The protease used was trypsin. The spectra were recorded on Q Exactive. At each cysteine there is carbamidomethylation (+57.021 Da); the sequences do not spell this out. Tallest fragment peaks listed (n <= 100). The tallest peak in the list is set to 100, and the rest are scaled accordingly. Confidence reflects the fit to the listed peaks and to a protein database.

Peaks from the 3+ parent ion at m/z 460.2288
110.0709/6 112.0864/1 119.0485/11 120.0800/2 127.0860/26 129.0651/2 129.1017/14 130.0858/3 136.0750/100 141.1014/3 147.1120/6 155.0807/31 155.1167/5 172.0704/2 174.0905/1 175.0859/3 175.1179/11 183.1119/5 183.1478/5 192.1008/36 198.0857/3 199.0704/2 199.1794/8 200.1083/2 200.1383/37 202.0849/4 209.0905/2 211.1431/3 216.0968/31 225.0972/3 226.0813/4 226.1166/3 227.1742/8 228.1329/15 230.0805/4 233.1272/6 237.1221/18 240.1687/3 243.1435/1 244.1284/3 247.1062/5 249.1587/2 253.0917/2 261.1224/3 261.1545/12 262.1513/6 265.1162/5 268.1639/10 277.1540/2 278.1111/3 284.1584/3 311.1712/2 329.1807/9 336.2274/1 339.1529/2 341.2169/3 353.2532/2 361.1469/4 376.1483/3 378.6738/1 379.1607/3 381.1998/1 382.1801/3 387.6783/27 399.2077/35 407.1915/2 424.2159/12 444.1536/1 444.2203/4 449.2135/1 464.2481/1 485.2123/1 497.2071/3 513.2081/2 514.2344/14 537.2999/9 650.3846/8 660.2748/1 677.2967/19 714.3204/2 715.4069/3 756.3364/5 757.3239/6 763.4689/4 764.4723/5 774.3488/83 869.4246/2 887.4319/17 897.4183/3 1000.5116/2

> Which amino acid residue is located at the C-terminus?
It is arginine (R).

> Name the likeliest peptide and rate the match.
YTNILPYDHSR (99%)

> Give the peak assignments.
110.0709 (imm(H)) | 112.0864 (imm(R-NH3)) | 136.0750 (imm(Y)) | 175.1179 (y1) | 183.1478 (internal LP-CO) | 198.0857 (internal TN-H2O) | 199.1794 (internal IL-CO) | 200.1083 (y3++) | 200.1383 (internal NI-CO) | 211.1431 (internal LP) | 216.0968 (internal TN) | 225.0972 (internal HS) | 227.1742 (internal IL) | 228.1329 (internal NI) | 233.1272 (internal PY-CO) | 237.1221 (a2) | 247.1062 (b2-H2O) | 253.0917 (internal DH) | 261.1224 (internal PY) | 262.1513 (y2) | 265.1162 (b2) | 311.1712 (internal TNI-H2O) | 329.1807 (internal TNI) | 339.1529 (y5++) | 341.2169 (internal NIL) | 361.1469 (b3-H2O) | 376.1483 (internal PYD) | 378.6738 (y6-H2O++) | 379.1607 (b3) | 381.1998 (y3-H2O) | 382.1801 (y3-NH3) | 387.6783 (y6++) | 399.2077 (y3) | 444.2203 (y7++) | 497.2071 (y4-NH3) | 513.2081 (internal PYDH) | 514.2344 (y4) | 660.2748 (y5-NH3) | 677.2967 (y5) | 756.3364 (y6-H2O) | 757.3239 (y6-NH3) | 774.3488 (y6) | 869.4246 (y7-H2O) | 887.4319 (y7) | 1000.5116 (y8)
Probably mixed in: GPLIIYNK, charge 2, m/z 459.28; its peaks: 147.1120 (y1) | 155.0807 (b2) | 261.1545 (y2) | 268.1639 (b3) | 424.2159 (y3) | 537.2999 (y4) | 650.3846 (y5) | 763.4689 (y6)